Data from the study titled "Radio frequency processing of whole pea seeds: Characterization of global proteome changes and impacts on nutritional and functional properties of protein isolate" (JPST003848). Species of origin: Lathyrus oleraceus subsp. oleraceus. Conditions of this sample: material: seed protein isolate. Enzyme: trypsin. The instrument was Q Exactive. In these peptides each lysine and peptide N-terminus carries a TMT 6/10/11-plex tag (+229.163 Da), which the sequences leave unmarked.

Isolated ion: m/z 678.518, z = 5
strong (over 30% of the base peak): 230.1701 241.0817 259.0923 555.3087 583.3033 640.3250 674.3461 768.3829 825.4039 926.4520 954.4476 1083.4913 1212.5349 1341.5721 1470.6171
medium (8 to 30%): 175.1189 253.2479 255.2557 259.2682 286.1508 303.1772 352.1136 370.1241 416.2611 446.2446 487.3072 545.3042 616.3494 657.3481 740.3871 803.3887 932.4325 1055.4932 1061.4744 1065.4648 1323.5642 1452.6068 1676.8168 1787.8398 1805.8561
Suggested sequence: ESHGQGEEEEELEKEEEEEEEIQR
Certainty: 99%
Calculated monoisotopic mass: 3387.5480 Da | Matched intensity: 90% | Bond coverage: 20 of 23 | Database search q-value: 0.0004 | Observed mass: 3387.554 Da | Order not shown by the fragments: E1-S2, K14-E16
Peak annotations:
ion	m/z
y(1)	175.1189
cleaved tag	230.1701
int(EE-H2O)	241.0817
int(EE)	259.0923
y(2)-NH3	286.1508
y(2)	303.1772
y(3)	416.2611
b(2)	446.2446
int(EK)	487.3072
y(4)	545.3042
a(3)	555.3087
b(3)	583.3033
int(EKE)	616.3494
b(4)	640.3250
y(5)	674.3461
a(5)	740.3871
b(5)	768.3829
y(6)	803.3887
b(6)	825.4039
a(7)	926.4520
y(7)	932.4325
b(7)	954.4476
a(8)	1055.4932
y(8)	1061.4744
b(8)	1083.4913
b(9)	1212.5349
b(10)-H2O	1323.5642
b(10)	1341.5721
b(11)-H2O	1452.6068
b(11)	1470.6171
y(11)	1676.8168
y(12)-H2O	1787.8398
y(12)	1805.8561